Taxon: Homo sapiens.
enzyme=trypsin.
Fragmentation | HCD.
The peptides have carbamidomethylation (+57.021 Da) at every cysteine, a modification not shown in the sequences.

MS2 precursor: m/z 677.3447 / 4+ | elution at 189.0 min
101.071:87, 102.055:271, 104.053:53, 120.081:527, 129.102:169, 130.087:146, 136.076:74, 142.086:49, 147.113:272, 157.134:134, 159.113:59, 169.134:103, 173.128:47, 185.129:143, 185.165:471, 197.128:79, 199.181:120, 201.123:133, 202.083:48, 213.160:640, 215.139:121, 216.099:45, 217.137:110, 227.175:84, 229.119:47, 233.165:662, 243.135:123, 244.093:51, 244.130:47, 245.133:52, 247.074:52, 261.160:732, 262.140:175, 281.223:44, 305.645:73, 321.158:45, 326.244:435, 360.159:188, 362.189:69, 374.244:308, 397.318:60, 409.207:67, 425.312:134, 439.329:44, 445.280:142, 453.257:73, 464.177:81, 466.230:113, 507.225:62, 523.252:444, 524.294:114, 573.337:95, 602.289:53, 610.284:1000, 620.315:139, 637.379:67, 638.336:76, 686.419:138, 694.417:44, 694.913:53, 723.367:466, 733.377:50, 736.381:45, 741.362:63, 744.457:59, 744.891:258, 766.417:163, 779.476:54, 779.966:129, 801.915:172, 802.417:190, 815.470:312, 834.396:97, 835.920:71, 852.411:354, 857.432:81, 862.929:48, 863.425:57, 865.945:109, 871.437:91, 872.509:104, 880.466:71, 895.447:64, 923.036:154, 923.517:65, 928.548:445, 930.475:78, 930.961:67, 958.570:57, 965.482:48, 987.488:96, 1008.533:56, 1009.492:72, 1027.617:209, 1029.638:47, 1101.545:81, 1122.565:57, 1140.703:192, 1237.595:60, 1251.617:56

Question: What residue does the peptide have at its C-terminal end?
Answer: It is lysine (K).

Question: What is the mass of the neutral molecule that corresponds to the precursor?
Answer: The value is 2705.350 Da, the product of (m/z − 1.00728) and 4.

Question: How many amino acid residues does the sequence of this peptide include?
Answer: 24 residues long.

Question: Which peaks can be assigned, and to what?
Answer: 101.071 = imm. Q | 102.055 = imm. E | 104.053 = imm. M | 120.081 = imm. F | 129.102 = y1-H2O+ | 130.087 = y1-NH3+ | 147.113 = y1+ | 157.134 = internal AL-CO | 173.128 = internal IS-CO | 185.129 = internal AL | 201.123 = internal IS | 202.083 = internal SGG | 215.139 = internal LE-CO | 216.099 = internal NE-CO | 217.137 = internal LM-CO | 229.119 = internal DL | 233.165 = a2+ | 243.135 = internal LE | 244.093 = internal NE | 244.130 = y2-H2O+ | 245.133 = internal LM | 247.074 = internal MD | 261.160 = b2+ | 262.140 = y2+ | 305.645 = y6++ | 360.159 = internal LMD | 362.189 = y7++ | 374.244 = b3+ | 409.207 = y3+ | 453.257 = internal PRAQ | 466.230 = y4+ | 507.225 = internal FLMD | 523.252 = y5+ | 524.294 = internal PRAQA | 610.284 = y6+ | 620.315 = b5+ | 637.379 = internal PRAQAL | 723.367 = y7+ | 744.891 = y14++ | 801.915 = y15++ | 802.417 = y15++ isotope | 834.396 = y8-H2O+ | 835.920 = b14++ | 852.411 = y8+ | 857.432 = y16-NH3++ | 862.929 = b15-NH3++ | 863.425 = b15-NH3++ isotope | 865.945 = y16++ | 871.437 = b15++ | 930.475 = y17++ | 987.488 = y18++ | 1101.545 = y20++

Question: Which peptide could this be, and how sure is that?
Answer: IFLMDLNEQNPRAQALEISGGFDK, probability 99%

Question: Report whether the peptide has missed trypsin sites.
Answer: 1, namely after R12.

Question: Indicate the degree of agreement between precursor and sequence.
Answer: Compared with the calculated m/z (677.3444), the error amounts to +0.5 ppm.

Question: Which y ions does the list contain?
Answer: y1, y2, y3, y4, y5, y6, y7, y8, y14, y15, y16, y17, y18 and y20.

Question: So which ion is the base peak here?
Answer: For m/z 610.284, the assignment is y6+: the last 6 residues (SGGFDK), charge 1+.